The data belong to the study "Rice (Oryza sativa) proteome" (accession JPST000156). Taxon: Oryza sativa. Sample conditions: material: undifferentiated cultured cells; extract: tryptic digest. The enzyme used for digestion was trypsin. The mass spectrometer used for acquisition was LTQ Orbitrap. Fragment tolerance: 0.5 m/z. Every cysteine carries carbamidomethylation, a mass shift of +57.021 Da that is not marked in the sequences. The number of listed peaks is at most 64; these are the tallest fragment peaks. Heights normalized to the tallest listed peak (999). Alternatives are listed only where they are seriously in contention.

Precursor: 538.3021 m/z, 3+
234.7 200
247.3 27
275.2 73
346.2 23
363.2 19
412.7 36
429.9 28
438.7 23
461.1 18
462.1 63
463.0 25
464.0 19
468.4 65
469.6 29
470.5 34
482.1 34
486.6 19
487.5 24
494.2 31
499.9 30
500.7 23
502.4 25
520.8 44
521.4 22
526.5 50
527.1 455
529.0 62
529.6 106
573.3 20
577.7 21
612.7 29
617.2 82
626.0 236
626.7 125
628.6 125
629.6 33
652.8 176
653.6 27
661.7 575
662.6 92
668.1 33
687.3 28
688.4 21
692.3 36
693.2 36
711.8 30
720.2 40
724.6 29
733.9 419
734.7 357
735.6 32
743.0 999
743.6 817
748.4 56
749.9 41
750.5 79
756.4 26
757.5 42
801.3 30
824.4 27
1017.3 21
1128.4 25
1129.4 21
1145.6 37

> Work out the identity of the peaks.
468.4: y(3) +HRR; 234.7: y(3)(2+); 527.1: y(9)(2+); 626.0: y(11)(2+) +PT; 661.7: y(12)(2+) +A; 743.0: y(13)(2+) +Y; 363.2: b(3) +KYA; 1145.6: b(11); 573.3: b(11)(2+); 733.9: y(13)-18(2+); 617.2: y(11)-18(2+) or y(11)-17(2+); 652.8: y(12)-18(2+) or y(12)-17(2+)

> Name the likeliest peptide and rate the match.
  KYAPTIGISVDHRR [0.99]

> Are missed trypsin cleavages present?
Missed after K1 and R13; count 2.